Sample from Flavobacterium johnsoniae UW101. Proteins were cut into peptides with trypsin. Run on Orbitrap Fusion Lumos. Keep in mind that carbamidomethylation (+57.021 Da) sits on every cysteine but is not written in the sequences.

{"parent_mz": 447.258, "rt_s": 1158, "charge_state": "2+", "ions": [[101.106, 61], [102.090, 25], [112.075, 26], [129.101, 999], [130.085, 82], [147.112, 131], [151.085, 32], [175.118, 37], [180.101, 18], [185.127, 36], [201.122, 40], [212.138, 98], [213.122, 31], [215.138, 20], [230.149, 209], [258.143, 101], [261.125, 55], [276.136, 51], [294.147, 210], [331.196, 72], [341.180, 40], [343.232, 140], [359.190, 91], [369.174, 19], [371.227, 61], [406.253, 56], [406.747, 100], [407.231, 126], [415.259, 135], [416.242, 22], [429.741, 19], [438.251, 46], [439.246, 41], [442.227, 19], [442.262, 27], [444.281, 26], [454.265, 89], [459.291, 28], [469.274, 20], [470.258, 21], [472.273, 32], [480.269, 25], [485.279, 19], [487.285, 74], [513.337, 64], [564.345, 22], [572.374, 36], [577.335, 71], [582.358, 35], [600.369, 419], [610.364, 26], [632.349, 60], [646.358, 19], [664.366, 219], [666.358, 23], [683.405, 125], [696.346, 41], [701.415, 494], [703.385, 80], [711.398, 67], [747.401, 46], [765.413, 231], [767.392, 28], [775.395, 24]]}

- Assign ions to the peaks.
  y1 +K = 147.112 | y2 +M(ox) = 294.147 | y3 +L = 407.231 | y5 +GI = 577.335 | y6 +S = 664.366 | y7 +T = 765.413 | b2 +KT = 230.149 | b5 +SGI = 487.285 | b6 +L = 600.369 | b7 +M(ox) = 747.401 | y1-H2O = 129.101 | y1-NH3 = 130.085 | y2-H2O = 276.136 | y3-CH4SO = 343.232 | y5-CH4SO = 513.337 | y6-H2O = 646.358 | y7-CH4SO = 701.415 | b2-H2O = 212.138 | b2-NH3 = 213.122 | b5-H2O = 469.274 | b5-NH3 = 470.258 | b6-H2O = 582.358 | b7-CH4SO = 683.405 | a1 = 101.106 | a5 = 459.291 | a6 = 572.374 | precursor-CH4SO^2 = 415.259 | precursor-H2O^2 = 438.251 | int. SGI = 258.143 | int. TSGI = 359.190 | int. SGIL = 371.227

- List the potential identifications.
  KTSGILM(ox)K
Conf.: 99%
Also possible: -

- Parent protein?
  SusC-like TonB-dependent receptor (Fjoh_1560, A5FJN2), residues 730 to 737.

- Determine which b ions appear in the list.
  b2, b5, b6 and b7.

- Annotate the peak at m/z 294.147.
  Peak m/z 294.147 -> y2: the last 2 residues (MK), charge 1+.

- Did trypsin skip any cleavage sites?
  1 missed: after K1.